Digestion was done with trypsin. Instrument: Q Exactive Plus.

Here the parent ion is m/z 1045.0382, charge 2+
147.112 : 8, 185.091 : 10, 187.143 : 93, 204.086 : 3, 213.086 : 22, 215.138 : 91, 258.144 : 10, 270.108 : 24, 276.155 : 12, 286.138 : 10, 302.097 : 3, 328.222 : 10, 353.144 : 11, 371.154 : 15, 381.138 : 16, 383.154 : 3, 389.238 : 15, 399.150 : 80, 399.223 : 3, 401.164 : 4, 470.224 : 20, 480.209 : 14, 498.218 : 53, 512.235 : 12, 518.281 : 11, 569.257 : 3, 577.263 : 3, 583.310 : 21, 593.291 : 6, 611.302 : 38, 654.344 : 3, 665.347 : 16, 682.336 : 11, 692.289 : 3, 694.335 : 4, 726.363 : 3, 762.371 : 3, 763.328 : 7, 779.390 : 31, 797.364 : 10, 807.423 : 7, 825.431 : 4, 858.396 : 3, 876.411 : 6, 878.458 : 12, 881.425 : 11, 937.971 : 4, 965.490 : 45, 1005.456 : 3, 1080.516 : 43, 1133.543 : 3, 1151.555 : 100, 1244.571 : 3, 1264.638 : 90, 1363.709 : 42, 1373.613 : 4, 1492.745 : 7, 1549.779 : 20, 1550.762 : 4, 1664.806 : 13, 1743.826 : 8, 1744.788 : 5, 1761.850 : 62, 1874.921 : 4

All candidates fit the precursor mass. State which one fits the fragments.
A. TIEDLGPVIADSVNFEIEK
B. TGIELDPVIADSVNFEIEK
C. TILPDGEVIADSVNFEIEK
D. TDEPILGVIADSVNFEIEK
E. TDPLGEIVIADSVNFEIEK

The answer is C. For the b and y ions, the match counts are 17 for A, 14 for B, 23 for C, 14 for D and 14 for E.

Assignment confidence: 99%
Peaks accounted for: y1 = 147.11, y2 = 276.16, y3 = 389.24, y4 = 518.28, y5 = 665.35, y6 = 779.39, y7 = 878.46, y8 = 965.49, y9 = 1080.52, y10 = 1151.56, y11 = 1264.64, y12 = 1363.71, y13 = 1492.75, y14 = 1549.78, y15 = 1664.81, y16 = 1761.85, y16^2 = 881.43, y17 = 1874.92, y17^2 = 937.97, b2 = 215.14, b3 = 328.22, b7 = 726.36, b8 = 825.43, y2-H2O = 258.14, y6-NH3 = 762.37, y10-H2O = 1133.54, y16-H2O = 1743.83, b8-H2O = 807.42, a2 = 187.14, internal-PD-CO = 185.09, internal-PD = 213.09, internal-PDG = 270.11, internal-GEV = 286.14, internal-DGE = 302.10, internal-PDGE = 399.15, internal-GEVI = 399.22, internal-DGEV = 401.16, internal-PDGEV = 498.22, internal-PDGEVI = 611.30